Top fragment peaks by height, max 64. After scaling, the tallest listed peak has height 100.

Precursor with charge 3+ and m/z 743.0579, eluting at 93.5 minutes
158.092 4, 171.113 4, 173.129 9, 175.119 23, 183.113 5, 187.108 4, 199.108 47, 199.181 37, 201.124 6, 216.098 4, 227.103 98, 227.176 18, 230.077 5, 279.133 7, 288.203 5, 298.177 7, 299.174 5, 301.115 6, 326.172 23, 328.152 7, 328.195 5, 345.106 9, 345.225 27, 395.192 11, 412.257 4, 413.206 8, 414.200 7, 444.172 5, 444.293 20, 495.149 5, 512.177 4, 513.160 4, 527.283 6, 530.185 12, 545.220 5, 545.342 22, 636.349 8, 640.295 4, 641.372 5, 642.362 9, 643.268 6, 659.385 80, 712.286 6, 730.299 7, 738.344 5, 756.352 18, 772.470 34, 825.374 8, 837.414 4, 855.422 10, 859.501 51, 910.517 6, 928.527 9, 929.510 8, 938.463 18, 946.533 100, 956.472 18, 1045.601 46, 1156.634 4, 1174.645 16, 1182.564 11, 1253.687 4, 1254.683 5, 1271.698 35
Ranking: {"IIGQDGGDVTPEVSSINTVGLR": "99%"}
Mods: none
Theoretical neutral mass: 2226.1492 Da
Mass error: +1.2 ppm
Matched intensity: 91%
Bonds covered: 17 of 21
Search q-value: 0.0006
Measured neutral mass: 2226.152 Da
Order taken from the database: G3-Q4, G6-D8
Labelled peaks: y1 = 175.119, y2 = 288.203, y3 = 345.225, y4 = 444.293, y5 = 545.342, y6 = 659.385, y7 = 772.470, y8 = 859.501, y9 = 946.533, y10 = 1045.601, y11 = 1174.645, y12 = 1271.698, y12++ = 636.349, b2 = 227.176, b4 = 412.257, b5 = 527.283, b8 = 756.352, b9 = 855.422, b10 = 956.472, b12 = 1182.564, y1-NH3 = 158.092, y3-NH3 = 328.195, y6-H2O = 641.372, y6-NH3 = 642.362, y9-H2O = 928.527, y9-NH3 = 929.510, y11-H2O = 1156.634, y12-H2O = 1253.687, b8-H2O = 738.344, b9-H2O = 837.414, b10-H2O = 938.463, a2 = 199.181, int. IG = 171.113, int. VT-CO = 173.129, int. VT-H2O = 183.113, int. VS = 187.108, int. TP = 199.108, int. VT = 201.124, int. NT = 216.098, int. PE = 227.103, int. DGG = 230.077, int. VTP = 298.177, int. IGQ = 299.174, int. GQD = 301.115, int. PEV = 326.172, int. TPE = 328.152, int. DGGD = 345.106, int. DVTP = 413.206, int. IGQD = 414.200, y12-H2O M+1 = 1254.683

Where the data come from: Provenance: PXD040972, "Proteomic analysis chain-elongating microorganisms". The sample: organism: Clostridium kluyveri-dominated enrichment culture; material: cell pellet; medium: mineral medium. Protein cleavage by trypsin. Instrument used: Q Exactive. Fragmentation used: HCD.